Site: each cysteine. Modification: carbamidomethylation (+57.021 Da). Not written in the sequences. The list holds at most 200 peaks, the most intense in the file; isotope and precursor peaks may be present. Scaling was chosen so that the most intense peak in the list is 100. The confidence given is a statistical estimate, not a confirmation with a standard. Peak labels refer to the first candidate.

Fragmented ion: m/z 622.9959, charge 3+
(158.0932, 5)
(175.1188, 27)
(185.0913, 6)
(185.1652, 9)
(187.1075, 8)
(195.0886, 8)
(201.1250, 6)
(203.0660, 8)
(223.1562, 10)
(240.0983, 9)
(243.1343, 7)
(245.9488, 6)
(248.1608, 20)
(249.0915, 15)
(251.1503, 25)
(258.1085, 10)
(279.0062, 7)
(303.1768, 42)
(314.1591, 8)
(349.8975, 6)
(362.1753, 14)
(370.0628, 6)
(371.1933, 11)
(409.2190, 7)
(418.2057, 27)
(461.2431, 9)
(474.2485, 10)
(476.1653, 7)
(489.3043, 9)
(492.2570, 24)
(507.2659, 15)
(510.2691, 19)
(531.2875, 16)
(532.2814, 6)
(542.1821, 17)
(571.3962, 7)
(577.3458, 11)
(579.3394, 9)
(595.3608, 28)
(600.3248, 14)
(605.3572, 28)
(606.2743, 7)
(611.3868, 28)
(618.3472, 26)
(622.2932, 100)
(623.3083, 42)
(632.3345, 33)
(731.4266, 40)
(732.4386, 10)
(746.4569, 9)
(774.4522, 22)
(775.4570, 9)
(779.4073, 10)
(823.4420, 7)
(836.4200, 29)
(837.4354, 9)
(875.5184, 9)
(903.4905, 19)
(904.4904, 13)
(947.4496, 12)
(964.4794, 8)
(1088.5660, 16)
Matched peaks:
* 303.1768 = y3
* 632.3345 = y6
* 836.4200 = y8
* 611.3868 = b5
* 175.1188 = y1
* 418.2057 = y4
* 774.4522 = b6
* 903.4905 = b7
* 531.2875 = y5
* 1088.5660 = b9
* 507.2659 = b8-18^2
* 904.4904 = b7 iso1
* 947.4496 = y9-17
* 779.4073 = y7
* 746.4569 = a6
* 775.4570 = b6 iso1
* 964.4794 = y9
* 158.0932 = y1-17
First choice: IRDLLYEQGFTIN[Deamidated]GAR (0.99)
PTMs: deamidation on N13; Elemental formula: C83H131N23O26; Explained intensity: 34%; Backbone bonds with an ion: 10 of 15; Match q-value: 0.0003; Organism: Cupriavidus metallidurans; Measured neutral mass: 1865.966 Da; Residues whose order the peaks leave open: I1-L5, G14-A15

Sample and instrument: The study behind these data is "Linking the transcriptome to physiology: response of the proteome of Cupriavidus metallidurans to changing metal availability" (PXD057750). Sample source (organism): Cupriavidus metallidurans CH34. Experimental condition: medium: Tris-buffered mineral salt medium with sodium gluconate. Protein digestion was performed with trypsin. Spectra were acquired by HCD fragmentation; the instrument was Orbitrap Exploris 480.